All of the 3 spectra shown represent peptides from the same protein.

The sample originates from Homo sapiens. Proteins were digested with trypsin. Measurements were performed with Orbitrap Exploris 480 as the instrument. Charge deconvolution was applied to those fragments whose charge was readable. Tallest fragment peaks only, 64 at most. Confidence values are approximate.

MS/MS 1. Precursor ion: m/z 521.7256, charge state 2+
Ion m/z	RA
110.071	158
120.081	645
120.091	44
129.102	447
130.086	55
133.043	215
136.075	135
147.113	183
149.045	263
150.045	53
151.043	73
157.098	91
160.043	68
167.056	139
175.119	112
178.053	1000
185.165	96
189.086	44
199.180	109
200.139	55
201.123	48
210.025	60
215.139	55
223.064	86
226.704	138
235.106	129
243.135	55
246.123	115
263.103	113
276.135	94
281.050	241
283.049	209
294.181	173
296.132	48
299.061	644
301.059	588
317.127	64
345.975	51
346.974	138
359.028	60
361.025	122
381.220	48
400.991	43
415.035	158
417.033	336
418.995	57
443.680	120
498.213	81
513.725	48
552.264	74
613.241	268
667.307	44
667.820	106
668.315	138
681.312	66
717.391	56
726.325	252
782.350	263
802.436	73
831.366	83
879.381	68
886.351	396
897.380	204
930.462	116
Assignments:
| m/z | ion |
|---|---|
| 175.119 | y1 |
| 498.213 | y3 |
| 613.241 | y4 |
| 726.325 | y5 |
| 886.351 | y6 |
| 443.680 | y6^2 |
| 157.098 | b2 |
| 317.127 | b3 |
| 129.102 | a2 |
| 133.043 | imm. C(cam) |
| 136.075 | imm. Y |
Candidates:
1. GVC[+57.0215]LDC[+57.0215]YR	98%

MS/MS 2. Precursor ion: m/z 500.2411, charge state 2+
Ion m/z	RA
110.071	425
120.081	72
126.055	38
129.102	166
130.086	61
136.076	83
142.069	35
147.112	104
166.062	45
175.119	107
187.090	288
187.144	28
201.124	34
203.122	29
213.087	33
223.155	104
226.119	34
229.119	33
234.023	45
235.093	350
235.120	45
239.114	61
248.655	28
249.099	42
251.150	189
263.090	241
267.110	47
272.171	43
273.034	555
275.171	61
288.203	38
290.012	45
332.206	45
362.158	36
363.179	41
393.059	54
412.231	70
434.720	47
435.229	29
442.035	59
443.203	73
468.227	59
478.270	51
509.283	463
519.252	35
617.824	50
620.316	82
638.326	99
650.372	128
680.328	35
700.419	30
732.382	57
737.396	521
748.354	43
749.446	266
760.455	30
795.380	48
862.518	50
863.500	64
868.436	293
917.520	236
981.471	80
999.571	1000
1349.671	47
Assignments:
| m/z | ion |
|---|---|
| 147.112 | y1 |
| 275.171 | y2 |
| 412.231 | y3 |
| 509.283 | y4 |
| 638.326 | y5 |
| 737.396 | y6 |
| 868.436 | y7 |
| 434.720 | y7^2 |
| 263.090 | b2 |
| 362.158 | b3 |
| 129.102 | y1-18 |
| 130.086 | y1-17 |
| 620.316 | y5-18 |
| 235.093 | a2 |
| 363.179 | int. PHQ |
| 110.071 | imm. H |
Candidates:
1. MMVEPHQK	99%

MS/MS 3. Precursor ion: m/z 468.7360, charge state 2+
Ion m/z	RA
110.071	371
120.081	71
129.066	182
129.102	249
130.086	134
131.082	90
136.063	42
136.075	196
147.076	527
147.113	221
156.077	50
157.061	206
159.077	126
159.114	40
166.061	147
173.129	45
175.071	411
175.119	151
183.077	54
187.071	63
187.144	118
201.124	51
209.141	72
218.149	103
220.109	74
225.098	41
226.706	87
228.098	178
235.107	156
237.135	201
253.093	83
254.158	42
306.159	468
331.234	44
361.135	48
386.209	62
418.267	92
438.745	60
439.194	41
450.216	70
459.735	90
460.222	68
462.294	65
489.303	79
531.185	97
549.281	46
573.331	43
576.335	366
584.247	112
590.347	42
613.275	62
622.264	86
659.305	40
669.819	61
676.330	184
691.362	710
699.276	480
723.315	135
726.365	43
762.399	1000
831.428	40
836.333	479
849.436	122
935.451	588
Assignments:
| m/z | ion |
|---|---|
| 147.113 | y1 |
| 218.149 | y2 |
| 331.234 | y3 |
| 418.267 | y4 |
| 489.303 | y5 |
| 576.335 | y6 |
| 691.362 | y7 |
| 762.399 | y8 |
| 849.436 | y9 |
| 175.071 | b2 |
| 361.135 | b4 |
| 129.102 | y1-18 |
| 130.086 | y1-17 |
| 201.124 | y2-17 |
| 831.428 | y9-18 |
| 157.061 | b2-18 |
| 228.098 | b3-18 |
| 147.076 | a2 |
| 460.222 | precursor-17^2 |
| 131.082 | int. SA-28 |
| 159.077 | int. SA |
| 187.071 | int. AD |
Candidates:
1. SSADSASLAK	99%

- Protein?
  Lysine-specific demethylase 3B (KDM3B, Q7LBC6).